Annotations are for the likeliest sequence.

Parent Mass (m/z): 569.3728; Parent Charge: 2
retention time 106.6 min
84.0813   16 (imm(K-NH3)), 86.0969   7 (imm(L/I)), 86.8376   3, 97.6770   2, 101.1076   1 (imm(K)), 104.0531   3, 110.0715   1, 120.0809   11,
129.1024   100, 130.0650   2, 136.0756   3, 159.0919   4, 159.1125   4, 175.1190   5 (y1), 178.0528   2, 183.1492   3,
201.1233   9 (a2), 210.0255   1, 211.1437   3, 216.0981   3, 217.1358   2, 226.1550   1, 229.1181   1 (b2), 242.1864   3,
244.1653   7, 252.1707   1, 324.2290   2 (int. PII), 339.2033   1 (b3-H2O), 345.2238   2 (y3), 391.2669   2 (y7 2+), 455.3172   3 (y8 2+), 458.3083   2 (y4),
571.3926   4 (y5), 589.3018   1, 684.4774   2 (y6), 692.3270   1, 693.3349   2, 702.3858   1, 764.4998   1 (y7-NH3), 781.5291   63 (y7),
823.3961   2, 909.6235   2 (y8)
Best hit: DLKPIILGIR [0.99]
Modified residues: none; Mass error: +2.6 ppm; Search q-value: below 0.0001; Source protein: Uncharacterized protein (LtaPh_2206691, A0A640KGV0); Location: 120-129; Organism: Leishmania tarentolae; Measured neutral mass: 1136.731 Da; Stretches of unproven order: D1-L2, G8-I9

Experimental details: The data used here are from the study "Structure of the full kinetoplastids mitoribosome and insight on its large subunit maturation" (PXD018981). The study covers Leishmania tarentolae and Trypanosoma cruzi cruzi. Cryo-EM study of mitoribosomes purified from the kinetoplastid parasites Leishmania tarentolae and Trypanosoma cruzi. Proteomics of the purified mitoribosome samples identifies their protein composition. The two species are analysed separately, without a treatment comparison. The proteins were cleaved with trypsin. Setup: Q Exactive, HCD.